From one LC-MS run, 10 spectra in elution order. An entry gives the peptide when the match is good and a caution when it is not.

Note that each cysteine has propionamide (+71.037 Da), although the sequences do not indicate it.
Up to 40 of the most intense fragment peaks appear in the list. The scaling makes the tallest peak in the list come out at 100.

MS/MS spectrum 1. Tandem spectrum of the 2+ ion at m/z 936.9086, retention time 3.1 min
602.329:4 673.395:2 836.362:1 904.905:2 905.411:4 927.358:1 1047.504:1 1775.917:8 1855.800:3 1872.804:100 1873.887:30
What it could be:
  TTCM(ox)SSQGSDDEQIKR, probability 0.60
Peak annotations:
673.395,y5
904.905,precursor-CH4SO(2+)
905.411,precursor-CH4SO(2+) iso1
1047.504,y9
1872.804,precursor

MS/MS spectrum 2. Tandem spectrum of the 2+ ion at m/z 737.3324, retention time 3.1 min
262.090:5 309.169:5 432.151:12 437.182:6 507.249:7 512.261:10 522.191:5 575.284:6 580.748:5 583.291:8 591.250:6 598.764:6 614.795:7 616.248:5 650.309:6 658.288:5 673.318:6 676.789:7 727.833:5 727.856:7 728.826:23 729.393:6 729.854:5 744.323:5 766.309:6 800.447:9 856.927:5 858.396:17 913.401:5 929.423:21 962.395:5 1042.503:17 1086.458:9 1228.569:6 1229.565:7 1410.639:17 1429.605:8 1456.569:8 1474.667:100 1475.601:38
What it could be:
  CAGEIAM(ox)QANNHK, probability 0.99
Elemental formula: C58H96N20O21S2; From protein: Neuroendocrine convertase 1 (PCSK1, P29120); Species: Homo sapiens
Peak annotations:
432.151,b4
512.261,y4
583.291,y5
614.795,y11(2+)
650.309,y12(2+)
728.826,precursor-NH3(2+)
858.396,y7
929.423,y8
962.395,b9
1042.503,y9
1228.569,y11
1229.565,y11 iso1

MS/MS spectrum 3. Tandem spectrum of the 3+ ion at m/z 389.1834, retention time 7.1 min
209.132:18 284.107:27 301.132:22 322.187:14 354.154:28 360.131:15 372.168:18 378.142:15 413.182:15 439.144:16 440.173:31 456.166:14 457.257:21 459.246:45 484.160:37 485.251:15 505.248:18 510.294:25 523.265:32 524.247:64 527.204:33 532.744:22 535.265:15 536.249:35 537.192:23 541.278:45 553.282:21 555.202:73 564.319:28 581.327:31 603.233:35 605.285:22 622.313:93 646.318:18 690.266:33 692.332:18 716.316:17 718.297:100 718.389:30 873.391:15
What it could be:
  TDGCHAYLSK, probability 0.90
Elemental formula: C49H76N14O17S; From protein: Adenylyl cyclase-associated protein 1 (CAP1, Q01518); Species: Homo sapiens
Peak annotations:
284.107,b5-H2O(2+)
510.294,y4
532.744,y9(2+)
581.327,y5
718.389,y6

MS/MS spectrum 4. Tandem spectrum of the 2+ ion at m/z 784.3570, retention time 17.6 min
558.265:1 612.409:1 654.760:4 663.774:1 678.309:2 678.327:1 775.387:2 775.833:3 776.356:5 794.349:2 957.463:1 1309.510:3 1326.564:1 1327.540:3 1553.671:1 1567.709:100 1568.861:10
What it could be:
  KLSGCSQDCEDLK, probability 0.90
Elemental formula: C62H106N18O25S2; From protein: Prolow-density lipoprotein receptor-related protein 1 (LRP1, Q07954); Species: Homo sapiens
Peak annotations:
654.760,b11(2+)
663.774,y11(2+)
678.309,y5
775.387,b7
775.833,precursor-NH3(2+)
1309.510,y11-NH3
1567.709,precursor

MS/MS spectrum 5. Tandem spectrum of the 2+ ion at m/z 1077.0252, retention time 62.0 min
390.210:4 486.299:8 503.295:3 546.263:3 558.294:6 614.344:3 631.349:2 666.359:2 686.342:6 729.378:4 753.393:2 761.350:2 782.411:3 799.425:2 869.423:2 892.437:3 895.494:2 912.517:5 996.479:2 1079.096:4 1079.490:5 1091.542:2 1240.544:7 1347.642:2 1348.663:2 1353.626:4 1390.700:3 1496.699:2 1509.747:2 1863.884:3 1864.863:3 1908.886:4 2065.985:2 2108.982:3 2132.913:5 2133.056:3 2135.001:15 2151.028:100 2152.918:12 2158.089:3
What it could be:
  MIVSDIM(ox)QQAQYDQPLEK, probability 0.90
Elemental formula: C92H149N23O32S2; From protein: A-kinase anchor protein 10, mitochondrial (AKAP10, O43572); Species: Homo sapiens
Peak annotations:
486.299,y4
546.263,b5
614.344,y5
729.378,y6
892.437,y7
1091.542,y9
1347.642,y11
1908.886,y16
Another precursor seems to contribute: TSQQLQLIDEQDSYIQSR (2+, m/z 1076.53): y3 390.210, y4 503.295, y5 666.359, b6 686.342, b7 799.425, b8 912.517, y8 996.479, y10 1240.544, y11 1353.626

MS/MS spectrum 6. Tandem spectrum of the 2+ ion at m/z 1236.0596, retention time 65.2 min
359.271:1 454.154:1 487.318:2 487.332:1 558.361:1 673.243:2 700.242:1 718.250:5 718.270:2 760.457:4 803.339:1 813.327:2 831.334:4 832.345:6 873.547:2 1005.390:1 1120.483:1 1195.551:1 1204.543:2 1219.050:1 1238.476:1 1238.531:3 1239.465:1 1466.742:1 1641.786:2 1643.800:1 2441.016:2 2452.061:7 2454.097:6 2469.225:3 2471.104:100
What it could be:
  TDDDAEAICSM(ox)CNALTTAQIVK, probability 0.90
Elemental formula: C99H167N27O40S3; From protein: Unconventional myosin-Va (MYO5A, Q9Y4I1); Species: Homo sapiens
Peak annotations:
359.271,y3
487.318,y4
558.361,y5
700.242,b7-H2O
718.250,b7
760.457,y7
803.339,a8
813.327,b8-H2O
831.334,b8
873.547,y8
1005.390,b9
1239.465,b11
1466.742,y13
2471.104,precursor

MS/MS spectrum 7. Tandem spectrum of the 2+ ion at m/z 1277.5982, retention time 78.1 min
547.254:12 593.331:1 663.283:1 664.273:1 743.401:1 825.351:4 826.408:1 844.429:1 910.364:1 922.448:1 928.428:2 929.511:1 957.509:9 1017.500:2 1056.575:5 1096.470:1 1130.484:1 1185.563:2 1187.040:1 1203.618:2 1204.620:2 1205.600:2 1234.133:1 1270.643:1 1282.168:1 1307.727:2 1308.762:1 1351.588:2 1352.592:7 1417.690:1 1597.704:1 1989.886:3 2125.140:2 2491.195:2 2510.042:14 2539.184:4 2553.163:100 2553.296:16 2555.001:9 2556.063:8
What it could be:
  VLECLASGIVM(ox)PDGSGIYDPCEK, probability 0.90
Elemental formula: C109H176N26O38S3; From protein: Interleukin enhancer-binding factor 3 (ILF3, Q12906); Species: Homo sapiens
Peak annotations:
547.254,y4
825.351,y6
826.408,b8-H2O
844.429,b8
929.511,a9
957.509,b9
1056.575,b10
1203.618,b11
1204.620,b11 iso1
1351.588,y12
1597.704,y14

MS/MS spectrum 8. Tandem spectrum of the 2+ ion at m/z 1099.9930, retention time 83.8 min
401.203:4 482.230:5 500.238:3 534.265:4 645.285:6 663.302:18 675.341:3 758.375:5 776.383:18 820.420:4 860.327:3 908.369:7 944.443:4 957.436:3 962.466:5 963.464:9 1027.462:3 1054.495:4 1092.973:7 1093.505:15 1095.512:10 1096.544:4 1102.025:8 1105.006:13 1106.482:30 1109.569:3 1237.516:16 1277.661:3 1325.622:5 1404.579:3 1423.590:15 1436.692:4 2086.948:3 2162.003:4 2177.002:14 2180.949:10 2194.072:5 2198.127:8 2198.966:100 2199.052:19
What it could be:
  EEGLAYIWMPTPDM(ox)STEGR, probability 0.90
Elemental formula: C95H143N23O33S2; From protein: Laforin (EPM2A, O95278); Species: Homo sapiens
Peak annotations:
482.230,b5-H2O
500.238,b5
645.285,b6-H2O
663.302,b6
758.375,b7-H2O
776.383,b7
908.369,y8
944.443,b8-H2O
962.466,b8
1093.505,b9
1106.482,y10
1237.516,y11
1423.590,y12
2198.966,precursor

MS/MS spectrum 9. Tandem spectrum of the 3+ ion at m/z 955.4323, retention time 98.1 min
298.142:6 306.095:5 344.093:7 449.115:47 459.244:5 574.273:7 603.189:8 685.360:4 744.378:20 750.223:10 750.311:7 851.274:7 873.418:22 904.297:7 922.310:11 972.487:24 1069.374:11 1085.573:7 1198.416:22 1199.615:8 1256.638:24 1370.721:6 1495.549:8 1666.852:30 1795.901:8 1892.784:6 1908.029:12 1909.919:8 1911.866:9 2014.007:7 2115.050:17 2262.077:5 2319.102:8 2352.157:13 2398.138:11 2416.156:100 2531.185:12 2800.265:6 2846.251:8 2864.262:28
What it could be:
  (pyro)-QFSGWM(ox)DSMEANLNESERQHAELR, probability 0.35
  (pyro)-QFSGWMDSM(ox)EANLNESERQHAELR, probability 0.25
The site of the modification is ambiguous.
Peak annotations (first sequence):
1069.374,b9
1198.416,b10
1666.852,y14
1795.901,y15
1909.919,y16-NH3

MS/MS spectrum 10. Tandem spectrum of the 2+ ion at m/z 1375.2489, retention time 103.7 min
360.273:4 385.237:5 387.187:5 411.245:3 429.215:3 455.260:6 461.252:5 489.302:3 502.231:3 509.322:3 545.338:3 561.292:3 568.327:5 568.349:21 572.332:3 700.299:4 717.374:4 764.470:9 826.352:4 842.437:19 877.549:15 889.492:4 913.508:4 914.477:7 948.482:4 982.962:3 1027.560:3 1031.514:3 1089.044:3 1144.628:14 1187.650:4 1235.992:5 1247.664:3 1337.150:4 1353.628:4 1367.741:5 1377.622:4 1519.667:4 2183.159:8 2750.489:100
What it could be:
  ALAAQLPVLPWSEVTFLAPVTWPDK, probability 0.90
Elemental formula: C133H201N29O34; From protein: Oxaloacetate tautomerase FAHD2B, mitochondrial (FAHD2B, Q6P2I3); Species: Homo sapiens
Peak annotations:
455.260,b5
502.231,int(WSEV)
568.349,b6
764.470,b8
842.437,y7
877.549,b9
1247.664,y22(2+)

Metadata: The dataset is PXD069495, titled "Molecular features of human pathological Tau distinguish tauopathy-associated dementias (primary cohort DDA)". Sample species: Homo sapiens. The protease used was trypsin. Acquisition was done on timsTOF Pro.